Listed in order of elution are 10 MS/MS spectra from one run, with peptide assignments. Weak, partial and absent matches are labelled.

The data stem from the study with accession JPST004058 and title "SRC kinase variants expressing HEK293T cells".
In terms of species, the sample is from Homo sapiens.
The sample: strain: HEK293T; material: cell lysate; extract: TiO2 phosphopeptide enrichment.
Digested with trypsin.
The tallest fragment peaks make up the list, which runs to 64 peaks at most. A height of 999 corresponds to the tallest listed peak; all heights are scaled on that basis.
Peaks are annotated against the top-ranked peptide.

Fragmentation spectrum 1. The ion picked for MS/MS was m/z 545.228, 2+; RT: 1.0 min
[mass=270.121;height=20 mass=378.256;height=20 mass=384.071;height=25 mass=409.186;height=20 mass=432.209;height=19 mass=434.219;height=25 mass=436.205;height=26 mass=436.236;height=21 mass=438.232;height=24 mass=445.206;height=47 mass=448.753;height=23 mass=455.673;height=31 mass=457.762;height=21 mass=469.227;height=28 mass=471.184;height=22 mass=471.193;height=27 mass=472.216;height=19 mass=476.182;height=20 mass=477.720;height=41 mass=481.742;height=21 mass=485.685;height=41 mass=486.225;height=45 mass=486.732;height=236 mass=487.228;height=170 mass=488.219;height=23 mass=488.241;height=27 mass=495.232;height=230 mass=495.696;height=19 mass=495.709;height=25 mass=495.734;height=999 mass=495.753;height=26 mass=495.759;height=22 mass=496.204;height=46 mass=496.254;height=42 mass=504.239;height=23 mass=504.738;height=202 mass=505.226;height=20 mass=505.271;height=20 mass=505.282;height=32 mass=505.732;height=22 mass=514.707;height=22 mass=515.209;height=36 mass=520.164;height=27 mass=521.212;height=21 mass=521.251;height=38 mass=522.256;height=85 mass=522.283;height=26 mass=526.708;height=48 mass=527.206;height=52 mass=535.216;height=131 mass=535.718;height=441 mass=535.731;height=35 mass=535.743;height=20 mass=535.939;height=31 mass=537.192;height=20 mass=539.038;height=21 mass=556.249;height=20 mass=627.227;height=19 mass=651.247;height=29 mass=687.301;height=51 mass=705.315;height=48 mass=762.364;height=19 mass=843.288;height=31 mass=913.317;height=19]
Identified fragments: 434.219: y4; 471.184: y8-17^2; 495.232: parent-98^2; 495.734: parent-98^2 iso1; 521.251: y5; 522.256: y5 iso1; 535.216: parent-18^2; 535.718: parent-17^2; 556.249: b5-98; 913.317: b8
Proposed peptide: ERNS[Phospho]SGMAR picked at isotope +2 (0.15); else ERNSS[Phospho]GMAR picked at isotope +2 (0.10)

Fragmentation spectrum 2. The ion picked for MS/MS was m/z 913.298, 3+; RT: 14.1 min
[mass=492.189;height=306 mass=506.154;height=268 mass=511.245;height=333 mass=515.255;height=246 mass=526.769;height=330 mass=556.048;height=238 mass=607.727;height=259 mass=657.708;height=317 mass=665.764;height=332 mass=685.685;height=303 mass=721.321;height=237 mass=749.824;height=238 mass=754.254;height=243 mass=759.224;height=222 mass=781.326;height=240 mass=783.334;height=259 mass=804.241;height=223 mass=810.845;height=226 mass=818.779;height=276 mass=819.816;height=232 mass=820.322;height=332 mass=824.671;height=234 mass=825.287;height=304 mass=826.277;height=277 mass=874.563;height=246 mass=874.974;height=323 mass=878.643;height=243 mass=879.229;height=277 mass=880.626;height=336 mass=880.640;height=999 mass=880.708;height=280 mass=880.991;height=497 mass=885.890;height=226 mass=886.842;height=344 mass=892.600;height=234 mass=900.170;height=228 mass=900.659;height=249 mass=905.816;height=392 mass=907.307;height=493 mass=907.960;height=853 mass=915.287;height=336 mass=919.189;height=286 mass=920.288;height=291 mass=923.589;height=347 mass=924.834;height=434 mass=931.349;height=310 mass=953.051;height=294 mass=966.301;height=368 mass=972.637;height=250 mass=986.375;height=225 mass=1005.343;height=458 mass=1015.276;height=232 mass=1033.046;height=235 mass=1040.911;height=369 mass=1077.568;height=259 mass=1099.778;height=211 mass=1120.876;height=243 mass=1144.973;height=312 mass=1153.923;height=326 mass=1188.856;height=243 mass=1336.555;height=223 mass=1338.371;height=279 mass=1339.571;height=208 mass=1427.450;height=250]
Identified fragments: 515.255: b4; 759.224: b12^2; 781.326: y7; 880.640: parent-98^3; 1005.343: y9; 1015.276: y17^2
Proposed peptide: WKAEGHS[Phospho]DDES[Phospho]DSEGS[Phospho]DSESTSR (0.20); else WKAEGHSDDES[Phospho]DS[Phospho]EGS[Phospho]DSESTSR (0.15); else WKAEGHS[Phospho]DDESDS[Phospho]EGS[Phospho]DSESTSR (0.10)

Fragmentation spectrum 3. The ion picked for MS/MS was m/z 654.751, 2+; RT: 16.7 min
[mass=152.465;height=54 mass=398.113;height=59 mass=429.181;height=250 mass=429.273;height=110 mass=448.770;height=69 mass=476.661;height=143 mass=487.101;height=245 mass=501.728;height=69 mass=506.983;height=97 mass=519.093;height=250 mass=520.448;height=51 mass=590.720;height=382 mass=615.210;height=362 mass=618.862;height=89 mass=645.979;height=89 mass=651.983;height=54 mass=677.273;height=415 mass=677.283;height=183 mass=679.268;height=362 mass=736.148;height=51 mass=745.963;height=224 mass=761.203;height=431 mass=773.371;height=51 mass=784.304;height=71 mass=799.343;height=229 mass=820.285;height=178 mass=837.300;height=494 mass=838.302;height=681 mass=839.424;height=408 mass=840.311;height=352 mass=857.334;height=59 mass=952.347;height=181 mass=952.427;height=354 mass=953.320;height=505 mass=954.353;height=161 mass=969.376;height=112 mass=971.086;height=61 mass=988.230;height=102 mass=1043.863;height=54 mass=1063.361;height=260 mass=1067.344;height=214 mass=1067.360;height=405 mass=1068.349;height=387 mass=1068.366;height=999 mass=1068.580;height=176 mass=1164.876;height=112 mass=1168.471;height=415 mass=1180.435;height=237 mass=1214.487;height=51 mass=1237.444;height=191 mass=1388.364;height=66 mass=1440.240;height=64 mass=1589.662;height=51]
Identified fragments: 476.661: y7^2; 519.093: int DC[Carbamidomethyl]Y[Phospho]; 590.720: y9^2; 677.273: y5; 820.285: y6-17; 837.300: y6; 1063.361: b9; 1067.344: y8; 1180.435: y9; 1237.444: y10
Proposed peptide: AGIDDC[Carbamidomethyl]Y[Phospho]TSAR (0.98)
Modified residues: carbamidomethylation on C6 and phosphorylation on Y7
Backbone bonds with an ion: 7 of 10
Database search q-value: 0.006

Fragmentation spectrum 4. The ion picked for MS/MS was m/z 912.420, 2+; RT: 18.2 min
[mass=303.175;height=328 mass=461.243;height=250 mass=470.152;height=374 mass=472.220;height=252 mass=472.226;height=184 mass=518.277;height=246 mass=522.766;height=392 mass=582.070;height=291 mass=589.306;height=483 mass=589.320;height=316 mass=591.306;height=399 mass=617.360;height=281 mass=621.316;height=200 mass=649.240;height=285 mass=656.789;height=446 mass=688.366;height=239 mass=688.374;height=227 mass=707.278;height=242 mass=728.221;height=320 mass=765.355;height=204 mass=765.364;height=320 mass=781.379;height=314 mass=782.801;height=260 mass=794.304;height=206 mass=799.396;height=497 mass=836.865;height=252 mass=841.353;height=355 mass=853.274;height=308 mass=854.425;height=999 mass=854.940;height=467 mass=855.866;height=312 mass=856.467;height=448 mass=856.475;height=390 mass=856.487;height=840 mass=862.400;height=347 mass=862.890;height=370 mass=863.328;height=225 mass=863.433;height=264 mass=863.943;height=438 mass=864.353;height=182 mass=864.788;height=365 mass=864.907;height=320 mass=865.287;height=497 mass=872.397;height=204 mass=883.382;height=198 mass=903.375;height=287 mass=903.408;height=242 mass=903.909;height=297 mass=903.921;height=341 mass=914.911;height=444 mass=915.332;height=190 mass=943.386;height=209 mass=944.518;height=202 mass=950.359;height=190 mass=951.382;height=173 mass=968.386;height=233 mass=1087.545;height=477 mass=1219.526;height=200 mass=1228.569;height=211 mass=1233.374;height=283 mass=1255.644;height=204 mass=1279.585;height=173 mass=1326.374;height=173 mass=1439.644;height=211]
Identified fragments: 303.175: y2; 461.243: y4; 518.277: y5; 589.306: y6; 688.374: y7; 794.304: b9; 799.396: y18-98^2; 856.467: y9; 863.328: b10-18; 863.433: parent-98^2; 903.408: parent-18^2; 903.909: parent-17^2; 950.359: b11-18; 968.386: b11; 1087.545: y12; 1255.644: y14
Proposed peptide: AGTATS[Phospho]PAGSSPAVAGGTQR (0.65); else AGTAT[Phospho]SPAGSSPAVAGGTQR (0.25); else AGT[Phospho]ATSPAGSSPAVAGGTQR (0.05)

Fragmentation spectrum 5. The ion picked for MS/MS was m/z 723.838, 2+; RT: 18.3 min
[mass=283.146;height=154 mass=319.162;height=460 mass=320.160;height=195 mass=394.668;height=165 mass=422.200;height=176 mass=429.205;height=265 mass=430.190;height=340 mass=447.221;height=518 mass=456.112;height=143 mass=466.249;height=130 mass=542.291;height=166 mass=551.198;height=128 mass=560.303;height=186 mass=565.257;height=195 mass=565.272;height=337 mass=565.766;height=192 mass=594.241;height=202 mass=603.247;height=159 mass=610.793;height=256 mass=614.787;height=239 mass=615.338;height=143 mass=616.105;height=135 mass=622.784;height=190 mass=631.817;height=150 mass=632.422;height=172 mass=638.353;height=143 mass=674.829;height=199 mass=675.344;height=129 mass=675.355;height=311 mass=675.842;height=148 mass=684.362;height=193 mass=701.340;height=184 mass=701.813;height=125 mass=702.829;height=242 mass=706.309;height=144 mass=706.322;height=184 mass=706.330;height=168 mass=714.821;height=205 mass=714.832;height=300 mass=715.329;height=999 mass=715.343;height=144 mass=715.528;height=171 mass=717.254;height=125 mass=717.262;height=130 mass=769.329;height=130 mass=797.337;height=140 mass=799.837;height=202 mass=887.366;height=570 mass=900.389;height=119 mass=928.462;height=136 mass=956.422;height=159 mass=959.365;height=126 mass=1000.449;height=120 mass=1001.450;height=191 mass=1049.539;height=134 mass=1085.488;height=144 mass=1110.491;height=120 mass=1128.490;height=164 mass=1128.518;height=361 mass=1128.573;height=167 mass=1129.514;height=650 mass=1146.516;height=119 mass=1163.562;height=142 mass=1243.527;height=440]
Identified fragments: 319.162: y3; 430.190: y4-17; 447.221: y4; 560.303: y5; 565.272: y9^2; 622.784: y10^2; 714.832: parent-18^2; 715.329: parent-17^2; 717.262: b5; 887.366: b7; 956.422: y8-17; 1000.449: b8; 1110.491: b9-18; 1128.518: b9; 1243.527: b10
Proposed peptide: TTDRY[Phospho]VALQN[Deamidated]GK (0.60)

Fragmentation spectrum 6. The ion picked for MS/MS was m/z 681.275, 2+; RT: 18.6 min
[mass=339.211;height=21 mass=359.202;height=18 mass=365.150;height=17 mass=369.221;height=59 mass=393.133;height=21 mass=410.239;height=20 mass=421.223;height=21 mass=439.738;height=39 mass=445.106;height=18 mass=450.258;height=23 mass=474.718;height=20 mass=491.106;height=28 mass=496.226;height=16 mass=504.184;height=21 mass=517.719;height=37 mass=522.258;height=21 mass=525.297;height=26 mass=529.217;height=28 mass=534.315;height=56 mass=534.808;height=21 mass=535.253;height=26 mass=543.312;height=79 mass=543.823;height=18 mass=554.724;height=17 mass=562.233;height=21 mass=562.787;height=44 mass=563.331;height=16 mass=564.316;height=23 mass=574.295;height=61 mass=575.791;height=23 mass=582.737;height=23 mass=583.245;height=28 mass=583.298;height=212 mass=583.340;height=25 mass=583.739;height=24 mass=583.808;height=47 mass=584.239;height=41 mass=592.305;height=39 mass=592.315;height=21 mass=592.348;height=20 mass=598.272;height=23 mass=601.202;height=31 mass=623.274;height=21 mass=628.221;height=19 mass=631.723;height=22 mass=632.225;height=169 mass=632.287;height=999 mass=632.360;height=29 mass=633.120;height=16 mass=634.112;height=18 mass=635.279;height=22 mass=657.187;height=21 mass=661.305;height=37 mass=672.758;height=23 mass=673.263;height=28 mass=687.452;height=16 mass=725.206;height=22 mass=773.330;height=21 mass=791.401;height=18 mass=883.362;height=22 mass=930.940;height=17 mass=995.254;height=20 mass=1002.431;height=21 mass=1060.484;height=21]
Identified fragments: no ion series assigned
Proposed peptide: no peptide assigned

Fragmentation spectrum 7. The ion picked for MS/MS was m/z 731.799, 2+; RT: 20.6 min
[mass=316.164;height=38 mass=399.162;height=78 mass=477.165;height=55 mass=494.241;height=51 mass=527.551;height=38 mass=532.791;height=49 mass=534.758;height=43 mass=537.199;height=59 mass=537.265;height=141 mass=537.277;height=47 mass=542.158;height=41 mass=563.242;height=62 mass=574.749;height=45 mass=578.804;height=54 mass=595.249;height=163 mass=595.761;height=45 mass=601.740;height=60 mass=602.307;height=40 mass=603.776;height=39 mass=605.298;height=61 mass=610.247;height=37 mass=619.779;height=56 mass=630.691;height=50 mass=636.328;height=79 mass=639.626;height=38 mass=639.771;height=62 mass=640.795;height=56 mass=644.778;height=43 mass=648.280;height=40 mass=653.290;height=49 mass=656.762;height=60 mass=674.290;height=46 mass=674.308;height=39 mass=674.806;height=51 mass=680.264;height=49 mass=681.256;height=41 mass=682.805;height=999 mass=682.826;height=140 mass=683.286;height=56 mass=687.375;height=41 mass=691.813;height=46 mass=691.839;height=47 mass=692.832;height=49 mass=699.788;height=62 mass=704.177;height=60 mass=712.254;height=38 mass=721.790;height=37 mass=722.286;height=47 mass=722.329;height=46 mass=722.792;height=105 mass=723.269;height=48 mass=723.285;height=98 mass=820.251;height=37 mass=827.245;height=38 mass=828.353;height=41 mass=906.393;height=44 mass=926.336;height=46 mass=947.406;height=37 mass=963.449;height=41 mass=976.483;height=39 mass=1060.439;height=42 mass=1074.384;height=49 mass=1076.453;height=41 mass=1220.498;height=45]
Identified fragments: no ion series assigned
Proposed peptide: unassigned

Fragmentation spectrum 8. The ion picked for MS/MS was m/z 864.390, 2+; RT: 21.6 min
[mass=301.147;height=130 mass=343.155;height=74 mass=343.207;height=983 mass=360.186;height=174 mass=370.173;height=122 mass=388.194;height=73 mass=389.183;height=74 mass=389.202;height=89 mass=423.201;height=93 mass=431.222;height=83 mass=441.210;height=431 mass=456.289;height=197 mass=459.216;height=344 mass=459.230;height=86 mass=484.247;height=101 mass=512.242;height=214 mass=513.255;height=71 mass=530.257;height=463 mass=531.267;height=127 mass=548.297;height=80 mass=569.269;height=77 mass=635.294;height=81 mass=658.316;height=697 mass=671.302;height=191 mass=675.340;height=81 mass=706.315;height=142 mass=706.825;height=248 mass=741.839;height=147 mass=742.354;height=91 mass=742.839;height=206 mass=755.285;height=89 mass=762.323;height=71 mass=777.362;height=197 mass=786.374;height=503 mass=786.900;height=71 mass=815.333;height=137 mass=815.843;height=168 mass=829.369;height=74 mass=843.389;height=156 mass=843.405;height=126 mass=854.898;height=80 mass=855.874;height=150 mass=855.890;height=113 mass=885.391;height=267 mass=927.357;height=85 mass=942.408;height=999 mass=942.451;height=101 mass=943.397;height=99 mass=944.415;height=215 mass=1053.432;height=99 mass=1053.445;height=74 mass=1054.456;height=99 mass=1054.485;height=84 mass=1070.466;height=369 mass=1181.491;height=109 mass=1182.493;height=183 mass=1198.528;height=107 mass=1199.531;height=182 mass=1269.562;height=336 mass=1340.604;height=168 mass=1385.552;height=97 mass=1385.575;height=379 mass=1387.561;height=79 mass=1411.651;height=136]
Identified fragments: 343.207: y3; 370.173: b5-18; 431.222: a6; 441.210: b6-18; 456.289: y4; 459.216: b6; 512.242: b7-18; 530.257: b7; 635.294: y11^2; 658.316: b8; 706.315: y13^2; 741.839: y14^2; 777.362: y15^2; 786.374: b9; 843.389: b10; 855.874: parent-17^2; 885.391: y7; 942.408: y8; 1053.445: y9-17; 1070.466: y9; 1181.491: y10-17; 1198.528: y10; 1269.562: y11; 1340.604: y12; 1385.575: b14; 1411.651: y13
Proposed peptide: SSAAAAAQQGGY[Phospho]EIPAR (0.99)
Modified residues: phosphorylation on Y12
Backbone bonds with an ion: 11 of 16
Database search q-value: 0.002

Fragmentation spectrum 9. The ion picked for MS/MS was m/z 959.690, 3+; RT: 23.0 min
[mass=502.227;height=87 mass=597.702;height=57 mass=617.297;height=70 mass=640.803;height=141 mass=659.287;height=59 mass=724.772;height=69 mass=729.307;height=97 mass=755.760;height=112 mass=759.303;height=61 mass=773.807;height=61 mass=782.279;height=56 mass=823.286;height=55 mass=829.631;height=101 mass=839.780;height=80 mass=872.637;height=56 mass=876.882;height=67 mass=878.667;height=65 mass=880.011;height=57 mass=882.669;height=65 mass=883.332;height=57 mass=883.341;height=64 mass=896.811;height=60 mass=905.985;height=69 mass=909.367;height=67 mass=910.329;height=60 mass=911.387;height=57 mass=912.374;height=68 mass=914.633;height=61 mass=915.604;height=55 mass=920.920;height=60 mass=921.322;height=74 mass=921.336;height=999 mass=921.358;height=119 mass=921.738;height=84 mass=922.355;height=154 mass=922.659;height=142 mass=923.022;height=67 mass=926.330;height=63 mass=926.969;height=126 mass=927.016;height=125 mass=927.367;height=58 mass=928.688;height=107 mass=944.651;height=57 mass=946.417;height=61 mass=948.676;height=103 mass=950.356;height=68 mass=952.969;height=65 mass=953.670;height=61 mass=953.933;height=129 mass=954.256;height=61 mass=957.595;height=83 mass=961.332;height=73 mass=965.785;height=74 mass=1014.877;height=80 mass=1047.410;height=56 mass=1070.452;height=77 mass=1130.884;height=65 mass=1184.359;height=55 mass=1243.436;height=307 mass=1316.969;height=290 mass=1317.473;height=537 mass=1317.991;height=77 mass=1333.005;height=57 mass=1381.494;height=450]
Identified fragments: 502.227: y4-18; 617.297: y5; 839.780: b14^2; 927.016: parent-98^3; 1070.452: y9; 1130.884: b19^2; 1243.436: b21^2; 1316.969: b22^2; 1317.473: b22^2 iso1; 1381.494: b23^2
Proposed peptide: DTHEDHDTS[Phospho]TENTDESNHDPQFEP (0.25); else DT[Phospho]HEDHDTSTENTDESNHDPQFEP (0.20); else DTHEDHDT[Phospho]STENTDESNHDPQFEP (0.10); else DTHEDHDTST[Phospho]ENTDESNHDPQFEP (0.10)

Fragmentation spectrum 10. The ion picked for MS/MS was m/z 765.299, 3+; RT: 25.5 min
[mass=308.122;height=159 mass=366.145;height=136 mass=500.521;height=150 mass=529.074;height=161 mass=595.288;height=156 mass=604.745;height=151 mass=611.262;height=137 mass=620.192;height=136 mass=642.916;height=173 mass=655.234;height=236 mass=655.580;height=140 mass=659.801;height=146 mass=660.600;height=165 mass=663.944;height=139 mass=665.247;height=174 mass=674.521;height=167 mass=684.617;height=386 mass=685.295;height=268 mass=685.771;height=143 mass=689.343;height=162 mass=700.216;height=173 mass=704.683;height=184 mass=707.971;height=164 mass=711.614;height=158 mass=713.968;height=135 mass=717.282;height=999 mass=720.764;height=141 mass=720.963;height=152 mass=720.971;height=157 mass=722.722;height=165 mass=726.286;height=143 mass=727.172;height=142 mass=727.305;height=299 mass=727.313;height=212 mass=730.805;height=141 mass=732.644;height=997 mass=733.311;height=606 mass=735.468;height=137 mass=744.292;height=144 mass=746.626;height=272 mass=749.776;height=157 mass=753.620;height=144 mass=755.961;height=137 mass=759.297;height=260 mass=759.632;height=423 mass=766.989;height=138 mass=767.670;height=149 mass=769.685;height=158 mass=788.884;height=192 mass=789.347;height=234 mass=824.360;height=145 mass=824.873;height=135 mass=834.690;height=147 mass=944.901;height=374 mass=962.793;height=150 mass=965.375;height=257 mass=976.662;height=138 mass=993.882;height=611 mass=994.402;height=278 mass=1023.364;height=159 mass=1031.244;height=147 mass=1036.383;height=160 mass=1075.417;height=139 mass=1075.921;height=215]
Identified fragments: 308.122: b3; 659.801: y10^2; 717.282: y17^3; 732.644: parent-98^3; 759.297: parent-18^3; 759.632: parent-18^3 iso1; 824.360: y13^2; 944.901: y16-98^2; 965.375: y15^2; 993.882: y16^2; 1075.417: y17^2; 1075.921: y17^2 iso1
Proposed peptide: GSYGS[Phospho]DAEEEEYRQQLSEH (0.40); else GSYGSDAEEEEYRQQLS[Phospho]EH (0.25)